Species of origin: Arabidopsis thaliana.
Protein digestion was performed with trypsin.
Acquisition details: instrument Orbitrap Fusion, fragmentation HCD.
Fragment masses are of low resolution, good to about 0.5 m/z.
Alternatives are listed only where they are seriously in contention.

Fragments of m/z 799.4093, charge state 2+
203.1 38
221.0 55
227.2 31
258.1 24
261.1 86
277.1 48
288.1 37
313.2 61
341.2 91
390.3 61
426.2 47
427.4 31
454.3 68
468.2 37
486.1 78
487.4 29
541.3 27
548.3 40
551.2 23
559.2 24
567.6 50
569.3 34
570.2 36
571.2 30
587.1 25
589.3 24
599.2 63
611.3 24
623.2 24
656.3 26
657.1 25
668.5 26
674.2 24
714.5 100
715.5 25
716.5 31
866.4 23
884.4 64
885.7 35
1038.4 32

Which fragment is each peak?
* 258.1 = b2
* 261.1 = y2
* 468.2 = b4-H2O
* 486.1 = b4
* 559.2 = a5
* 569.3 = b5-H2O
* 570.2 = b5-NH3
* 587.1 = b5
* 656.3 = b6-H2O
* 674.2 = b6
* 714.5 = y6
* 715.5 = y6 13C
* 866.4 = b8-H2O
* 884.4 = b8
* 1038.4 = b10

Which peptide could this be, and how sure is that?
QEDLTSPLPGWIIE
Estimated confidence: 0.99

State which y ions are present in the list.
y2 and y6.

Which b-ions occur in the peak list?
b2, b4, b5, b6, b8 and b10.